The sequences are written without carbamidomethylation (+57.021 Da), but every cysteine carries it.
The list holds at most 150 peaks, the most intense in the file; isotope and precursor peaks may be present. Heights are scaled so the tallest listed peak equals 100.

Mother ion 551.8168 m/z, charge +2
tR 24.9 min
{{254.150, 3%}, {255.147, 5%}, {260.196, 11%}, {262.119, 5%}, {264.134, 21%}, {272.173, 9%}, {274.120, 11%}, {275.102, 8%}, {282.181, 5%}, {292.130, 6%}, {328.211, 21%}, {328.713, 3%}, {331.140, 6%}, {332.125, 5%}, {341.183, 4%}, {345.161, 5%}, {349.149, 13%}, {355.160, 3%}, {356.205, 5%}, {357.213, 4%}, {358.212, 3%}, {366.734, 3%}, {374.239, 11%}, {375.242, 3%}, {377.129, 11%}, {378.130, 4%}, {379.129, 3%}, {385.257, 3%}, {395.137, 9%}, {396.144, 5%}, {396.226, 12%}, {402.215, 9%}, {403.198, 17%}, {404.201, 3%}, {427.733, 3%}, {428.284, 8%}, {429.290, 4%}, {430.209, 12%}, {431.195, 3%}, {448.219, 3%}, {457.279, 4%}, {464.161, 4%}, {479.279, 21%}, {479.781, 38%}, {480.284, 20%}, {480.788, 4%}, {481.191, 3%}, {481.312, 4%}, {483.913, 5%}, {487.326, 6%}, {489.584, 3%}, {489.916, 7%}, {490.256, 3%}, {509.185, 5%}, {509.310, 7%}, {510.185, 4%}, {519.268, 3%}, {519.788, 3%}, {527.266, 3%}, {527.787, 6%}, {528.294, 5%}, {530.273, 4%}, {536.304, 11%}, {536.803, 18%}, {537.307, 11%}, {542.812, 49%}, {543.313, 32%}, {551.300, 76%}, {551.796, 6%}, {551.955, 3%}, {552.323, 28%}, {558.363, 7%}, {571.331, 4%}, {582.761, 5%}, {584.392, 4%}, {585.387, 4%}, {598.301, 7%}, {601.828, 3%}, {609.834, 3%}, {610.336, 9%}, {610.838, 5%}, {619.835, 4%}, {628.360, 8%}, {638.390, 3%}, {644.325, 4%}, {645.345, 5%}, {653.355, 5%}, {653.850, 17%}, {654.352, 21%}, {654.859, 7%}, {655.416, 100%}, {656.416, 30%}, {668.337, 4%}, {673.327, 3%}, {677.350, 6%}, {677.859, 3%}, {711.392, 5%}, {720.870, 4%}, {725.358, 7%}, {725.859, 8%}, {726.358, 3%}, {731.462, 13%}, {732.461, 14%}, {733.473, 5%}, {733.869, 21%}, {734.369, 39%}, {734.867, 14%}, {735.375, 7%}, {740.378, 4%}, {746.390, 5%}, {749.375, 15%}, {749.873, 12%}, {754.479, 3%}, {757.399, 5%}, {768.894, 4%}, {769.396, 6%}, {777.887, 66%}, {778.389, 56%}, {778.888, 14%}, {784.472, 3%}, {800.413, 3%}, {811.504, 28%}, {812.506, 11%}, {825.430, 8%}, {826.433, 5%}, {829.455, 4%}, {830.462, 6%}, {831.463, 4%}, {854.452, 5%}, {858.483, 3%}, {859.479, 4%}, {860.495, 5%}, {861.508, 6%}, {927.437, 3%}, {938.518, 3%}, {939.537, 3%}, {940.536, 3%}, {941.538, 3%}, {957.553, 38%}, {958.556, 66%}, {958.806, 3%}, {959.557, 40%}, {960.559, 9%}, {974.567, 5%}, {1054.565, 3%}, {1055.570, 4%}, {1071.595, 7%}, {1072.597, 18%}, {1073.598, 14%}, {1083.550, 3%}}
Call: QYGVPAINLK
Est. probability: 0.99
Also possible: -
Modifications: none; Molecular formula: C51H83N13O14; Bonds covered: 8 of 9; Source protein: Type IV pilus assembly ATPase PilB (pilB, Q1D098); Location: 56-65; Order not shown by the fragments: L9-K10
Ion assignments:
655.416  y(6)
542.812  precursor-H2O++
957.553  y(9)-NH3
543.313  precursor-H2O++ iso1
656.416  y(6) iso1
811.504  y(8)
328.211  y(6)++
264.134  a(2)
479.279  y(9)-NH3++
349.149  b(3)
396.226  int PAIN
430.209  b(4)-H2O
260.196  y(2)
374.239  y(3)
274.120  b(2)-H2O
812.506  y(8) iso1
825.430  b(8)-H2O
275.102  b(2)-NH3
598.301  b(6)-H2O
558.363  y(5)
509.310  int PAINL
292.130  b(2)
487.326  y(4)
331.140  b(3)-H2O
826.433  b(8)-H2O iso1
332.125  b(3)-NH3
711.392  b(7)-H2O
974.567  y(9)
282.181  int PAI
328.713  y(6)++ iso1
638.390  y(6)-NH3
527.266  b(5)-H2O
938.518  b(9)-H2O
431.195  b(4)-NH3
254.150  int GVP
375.242  y(3) iso1
754.479  y(7)
448.219  b(4)
Probably co-isolated: ALCSFNPEFRPALK/3 at m/z 550.62, with b(3) 345.161, y(4) 428.284, y(5) 584.392, y(6) 731.462, y(7) 860.495, y(9) 1071.595

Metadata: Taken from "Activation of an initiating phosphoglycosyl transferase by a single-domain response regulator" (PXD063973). The material is from Myxococcus xanthus DK 1622. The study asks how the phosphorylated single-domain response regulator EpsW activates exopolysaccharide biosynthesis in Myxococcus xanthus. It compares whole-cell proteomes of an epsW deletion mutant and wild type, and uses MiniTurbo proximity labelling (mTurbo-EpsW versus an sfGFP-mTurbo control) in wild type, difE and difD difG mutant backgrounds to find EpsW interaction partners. Sample conditions: strain: DK1622 background; material: cells. Protease for the digest: trypsin. Mass spectrometer Orbitrap Exploris 480, fragmentation HCD.